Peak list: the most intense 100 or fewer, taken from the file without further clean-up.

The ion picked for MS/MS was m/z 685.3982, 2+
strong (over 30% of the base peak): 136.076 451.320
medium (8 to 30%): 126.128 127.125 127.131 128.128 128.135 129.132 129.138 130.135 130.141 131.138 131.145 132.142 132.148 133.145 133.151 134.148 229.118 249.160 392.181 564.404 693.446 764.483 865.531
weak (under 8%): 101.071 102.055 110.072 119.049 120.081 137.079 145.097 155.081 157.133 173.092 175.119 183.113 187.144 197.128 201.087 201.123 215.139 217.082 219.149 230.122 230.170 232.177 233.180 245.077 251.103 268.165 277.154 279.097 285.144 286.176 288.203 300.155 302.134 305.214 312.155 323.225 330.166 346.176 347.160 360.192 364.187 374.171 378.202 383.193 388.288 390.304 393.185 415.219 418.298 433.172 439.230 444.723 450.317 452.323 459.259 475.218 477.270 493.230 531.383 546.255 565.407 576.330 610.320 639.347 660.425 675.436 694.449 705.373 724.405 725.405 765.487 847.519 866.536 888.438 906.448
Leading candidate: LDYITAEIK(+304.21)
Estimated confidence: 0.99
Molecular formula: C57[13C]7H105N11[15N]2O19 | Precursor error: -0.5 ppm | Matched intensity: 88% | Bond coverage: 7 of 8 | Organism: Homo sapiens | Neutral mass: 1368.782 Da
Marked peaks:
- 451.320: y1
- 564.404: y2
- 693.446: y3
- 764.483: y4
- 865.531: y5
- 229.118: b2
- 392.181: b3
- 675.436: y3-H2O
- 847.519: y5-H2O
- 374.171: b3-H2O
- 201.123: a2
- 364.187: a3
- 145.097: TA-CO internal
- 155.081: TA-H2O internal
- 173.092: TA internal
- 187.144: IT-CO internal
- 197.128: IT-H2O internal
- 201.087: AE internal
- 215.139: IT internal
- 249.160: YI-CO internal
- 251.103: DY-CO internal
- 268.165: ITA-H2O internal
- 277.154: YI internal
- 279.097: DY internal
- 286.176: ITA internal
- 302.134: TAE internal
- 360.192: YIT-H2O internal
- 378.202: YIT internal
- 415.219: ITAE internal
- 493.230: DYIT internal
- 102.055: imm. E
- 136.076: imm. Y
- 305.214: whole tag
- 126.128: reporter ion
- 127.125: reporter ion
- 127.131: reporter ion
- 128.128: reporter ion
- 128.135: reporter ion
- 129.132: reporter ion
- 129.138: reporter ion
- 130.135: reporter ion
- 130.141: reporter ion
- 131.138: reporter ion
- 131.145: reporter ion
- 132.142: reporter ion
- 132.148: reporter ion
- 133.145: reporter ion
- 133.151: reporter ion
- 134.148: reporter ion
- 137.079: imm. Y 13C
- 230.122: b2 13C
- 393.185: b3 13C
- 452.323: y1 13C
- 565.407: y2 13C
- 694.449: y3 13C
- 765.487: y4 13C
- 866.536: y5 13C

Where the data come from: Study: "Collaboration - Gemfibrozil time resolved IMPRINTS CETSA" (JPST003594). The sample comes from Homo sapiens. Conditions of this sample: strain: PC3; fraction: 5. Proteins were cut into peptides with trypsin. Fragmentation: HCD; instrument: Q Exactive.